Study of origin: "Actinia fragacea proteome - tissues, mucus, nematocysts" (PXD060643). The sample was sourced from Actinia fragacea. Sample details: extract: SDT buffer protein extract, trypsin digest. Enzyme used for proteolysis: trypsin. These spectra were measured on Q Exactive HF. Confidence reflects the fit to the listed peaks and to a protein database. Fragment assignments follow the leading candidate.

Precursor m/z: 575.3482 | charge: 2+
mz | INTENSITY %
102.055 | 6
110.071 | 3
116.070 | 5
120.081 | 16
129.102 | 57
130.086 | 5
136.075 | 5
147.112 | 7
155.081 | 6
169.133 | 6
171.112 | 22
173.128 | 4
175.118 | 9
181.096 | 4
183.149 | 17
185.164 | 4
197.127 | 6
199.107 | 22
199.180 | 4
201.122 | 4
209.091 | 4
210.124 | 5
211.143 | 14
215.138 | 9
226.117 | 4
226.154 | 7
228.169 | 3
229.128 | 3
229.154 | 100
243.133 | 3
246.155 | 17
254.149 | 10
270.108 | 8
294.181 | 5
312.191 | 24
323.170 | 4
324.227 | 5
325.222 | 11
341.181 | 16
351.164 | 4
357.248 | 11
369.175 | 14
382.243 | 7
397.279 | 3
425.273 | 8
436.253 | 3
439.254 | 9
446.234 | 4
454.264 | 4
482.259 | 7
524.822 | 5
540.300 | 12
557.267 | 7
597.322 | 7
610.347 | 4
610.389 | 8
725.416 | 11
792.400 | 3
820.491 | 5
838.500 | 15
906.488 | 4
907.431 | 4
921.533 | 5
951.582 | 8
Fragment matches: 155.081 -> int(GP); 169.133 -> int(PV-CO); 171.112 -> a2; 181.096 -> b2-H2O; 197.127 -> int(PV); 199.107 -> b2; 211.143 -> y2-H2O; 226.154 -> int(KP); 228.169 -> int(VK); 229.154 -> y2; 254.149 -> int(GPV); 270.108 -> int(DGP); 294.181 -> b3-H2O; 312.191 -> b3; 324.227 -> int(PIL); 325.222 -> int(PVK); 357.248 -> y3; 369.175 -> int(DGPV); 382.243 -> int(GPVK); 397.279 -> a4; 425.273 -> b4; 439.254 -> int(PILD); 524.822 -> y10 2+; 540.300 -> b5; 597.322 -> b6; 610.389 -> y6; 725.416 -> y7; 820.491 -> y8-H2O; 838.500 -> y8; 921.533 -> b9; 951.582 -> y9
What it could be:
1) TPILDGPVKPL [99%]
Molecular formula: C54H92N12O15
Calculated monoisotopic mass: 1148.6805 Da
Precursor mass error: +1.2 ppm
Protein: Beta-galactosidase (LOC116296428, A0A6P8HY59)
Order not shown by the fragments: P7-V8, P10-L11